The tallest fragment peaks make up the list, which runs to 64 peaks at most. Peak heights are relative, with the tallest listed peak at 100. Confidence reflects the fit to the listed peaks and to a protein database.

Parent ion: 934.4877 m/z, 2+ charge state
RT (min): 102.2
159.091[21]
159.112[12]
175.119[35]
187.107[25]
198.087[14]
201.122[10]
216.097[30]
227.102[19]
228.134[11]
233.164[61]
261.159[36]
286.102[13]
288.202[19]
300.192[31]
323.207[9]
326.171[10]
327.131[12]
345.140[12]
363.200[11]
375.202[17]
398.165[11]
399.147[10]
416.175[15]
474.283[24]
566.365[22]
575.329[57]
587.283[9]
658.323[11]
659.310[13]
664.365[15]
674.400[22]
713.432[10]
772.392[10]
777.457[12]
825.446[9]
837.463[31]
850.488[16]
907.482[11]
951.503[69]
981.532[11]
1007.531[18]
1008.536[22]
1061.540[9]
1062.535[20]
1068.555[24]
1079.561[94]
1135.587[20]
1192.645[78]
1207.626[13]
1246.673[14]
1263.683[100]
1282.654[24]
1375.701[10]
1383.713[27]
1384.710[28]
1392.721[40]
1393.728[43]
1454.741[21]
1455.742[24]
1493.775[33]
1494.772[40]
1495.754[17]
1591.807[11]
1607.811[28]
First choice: FLNTEALQNYVTWLR
How sure: 99%
PTMs: none; Molecular formula: C87H130N22O24; Monoisotopic mass: 1866.9628 Da; Precursor error: -1.1 ppm; Bonds covered: 13 of 14; Species: Rattus norvegicus; Measured neutral mass: 1866.961 Da
Fragment ions:
159.09,immonium W
175.12,y1
198.09,int NT-H2O
201.12,int VT
216.10,int NT
228.13,int LN
233.16,a2
261.16,b2
288.20,y2
327.13,int NTE-H2O
345.14,int NTE
375.20,b3
416.18,int NTEA
474.28,y3
575.33,y4
587.28,b5-H2O
658.32,b6-H2O
674.40,y5
772.39,b7-NH3
837.46,y6
951.50,y7
1062.54,y8-NH3
1079.56,y8
1192.65,y9
1263.68,y10
1375.70,y11-NH3
1392.72,y11
1393.73,y11 iso1
1493.78,y12
1494.77,y12 iso1
1607.81,y13

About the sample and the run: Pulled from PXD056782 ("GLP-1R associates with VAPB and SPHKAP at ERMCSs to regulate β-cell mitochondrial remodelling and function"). Organism: Rattus norvegicus. Experimental condition: material: beta cell line (insulinoma cells); extract: anti-FLAG co-immunoprecipitate, on-bead tryptic digest. Digestion was done with trypsin. Spectra were acquired by HCD fragmentation; the instrument was Q Exactive.